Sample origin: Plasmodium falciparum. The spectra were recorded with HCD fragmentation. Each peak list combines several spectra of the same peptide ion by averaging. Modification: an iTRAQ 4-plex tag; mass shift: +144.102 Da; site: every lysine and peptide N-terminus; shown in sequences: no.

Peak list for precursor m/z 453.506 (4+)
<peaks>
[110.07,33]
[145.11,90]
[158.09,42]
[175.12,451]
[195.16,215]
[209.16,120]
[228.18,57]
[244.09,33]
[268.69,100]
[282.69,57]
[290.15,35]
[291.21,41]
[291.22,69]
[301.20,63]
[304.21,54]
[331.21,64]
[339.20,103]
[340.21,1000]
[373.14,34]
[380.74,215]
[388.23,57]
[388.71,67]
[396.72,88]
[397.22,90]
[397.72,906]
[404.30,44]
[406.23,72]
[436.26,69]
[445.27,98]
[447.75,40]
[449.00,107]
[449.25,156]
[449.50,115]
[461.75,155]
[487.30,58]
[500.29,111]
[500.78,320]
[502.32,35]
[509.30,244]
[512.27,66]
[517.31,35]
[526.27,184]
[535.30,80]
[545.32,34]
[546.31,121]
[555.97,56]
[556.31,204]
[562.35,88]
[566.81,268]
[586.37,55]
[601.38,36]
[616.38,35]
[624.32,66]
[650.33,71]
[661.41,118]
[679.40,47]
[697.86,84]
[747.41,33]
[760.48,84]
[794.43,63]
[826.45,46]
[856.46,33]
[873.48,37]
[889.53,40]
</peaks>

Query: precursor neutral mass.
The calculation (m/z − 1.00728) × 4 returns 1809.995 Da.

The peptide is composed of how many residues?
Length: 11 residues.

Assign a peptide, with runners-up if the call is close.
* KFDDQEVVKDR (confidence 0.99)

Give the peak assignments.
340.21 -> b3^2 | 397.72 -> b4^2 | 175.12 -> y1 | 500.78 -> y7-17^2 | 566.81 -> y8^2 | 509.30 -> y7^2 | 380.74 -> y5^2 | 526.27 -> b6^2 | 449.25 -> prec-17^4 | 461.75 -> b5^2 | 546.31 -> b10^3 | 209.16 -> b1^2 | 661.41 -> y4 | 449.50 -> prec-17^4 13C | 500.29 -> y7-18^2 | 449.00 -> prec-18^4 | 445.27 -> y6^2 | 145.11 -> whole tag | 562.35 -> y3 | 760.48 -> y5 | 697.86 -> y10^2 | 436.26 -> y6-18^2 | 388.71 -> b4-18^2 | 624.32 -> y9^2 | 331.21 -> y4^2 | 794.43 -> b4 | 487.30 -> VKD internal | 388.23 -> KD internal | 282.69 -> b2^2 | 586.37 -> VVKD internal | 679.40 -> b3 | 158.09 -> y1-17 | 889.53 -> y6 | 290.15 -> y2 | 545.32 -> y3-17 | 373.14 -> DQE internal | 244.09 -> DQ internal

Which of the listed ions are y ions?
y1, y2, y3, y4, y5, y6, y7, y8, y9 and y10.

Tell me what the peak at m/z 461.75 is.
It is b5^2 at m/z 461.75: the first 5 residues (KFDDQ), charge 2+.

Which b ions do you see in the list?
b1, b2, b3, b4, b5, b6 and b10.